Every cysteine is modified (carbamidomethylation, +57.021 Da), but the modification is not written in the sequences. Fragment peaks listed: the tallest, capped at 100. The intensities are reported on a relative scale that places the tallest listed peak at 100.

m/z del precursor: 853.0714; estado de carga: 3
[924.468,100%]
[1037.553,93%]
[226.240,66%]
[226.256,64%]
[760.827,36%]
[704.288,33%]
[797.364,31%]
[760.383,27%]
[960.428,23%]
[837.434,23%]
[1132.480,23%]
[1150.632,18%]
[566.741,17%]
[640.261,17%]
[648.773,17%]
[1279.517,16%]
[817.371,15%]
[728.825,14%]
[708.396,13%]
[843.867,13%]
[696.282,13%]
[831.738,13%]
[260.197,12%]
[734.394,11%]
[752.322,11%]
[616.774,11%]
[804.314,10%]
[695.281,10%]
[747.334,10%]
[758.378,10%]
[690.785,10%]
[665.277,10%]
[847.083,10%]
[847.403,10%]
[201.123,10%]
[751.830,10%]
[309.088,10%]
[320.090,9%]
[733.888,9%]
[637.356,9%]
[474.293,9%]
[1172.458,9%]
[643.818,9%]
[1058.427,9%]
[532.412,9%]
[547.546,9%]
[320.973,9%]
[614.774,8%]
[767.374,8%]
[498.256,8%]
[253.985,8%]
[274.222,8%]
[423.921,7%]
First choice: M[Oxidation]VHNGIEYGDM[Oxidation]QLISEAYDVLK
Assignment confidence: 0.99
Modifications: oxidation on M1 and oxidation on M11
Explained intensity: 58%
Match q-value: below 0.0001
Residues the ladder does not order: M1-E7, G9-D10, D19-V20, L21-K22
Fragment ions: 260.197 y2+; 474.293 y4+; 637.356 y5+; 708.396 y6+; 837.434 y7+; 924.468 y8+; 1037.553 y9+; 1150.632 y10+; 797.364 b7+; 960.428 b8+; 1132.480 b10+; 566.741 b10++; 1279.517 b11+; 640.261 b11++; 704.288 b12++; 760.827 b13++; 817.371 b14++; 695.281 b12-H2O++; 751.830 b13-H2O++; 752.322 b13-NH3++; 831.738 parent-CH4SO+++; 847.403 parent-NH3+++; 201.123 internal IS; 320.090 internal GDM[Oxidation]

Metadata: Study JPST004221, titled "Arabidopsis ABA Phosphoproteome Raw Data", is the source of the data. Derived from Arabidopsis thaliana. Sample conditions: strain: Col-0; genotype: wild type; material: shoot; treatment: abscisic acid (ABA); dose: 50 µM; time: 90 min; extract: phosphopeptide enrichment (HAMMOC). Proteins were proteolysed with trypsin. The instrument in this experiment was Q Exactive; ions were fragmented by HCD.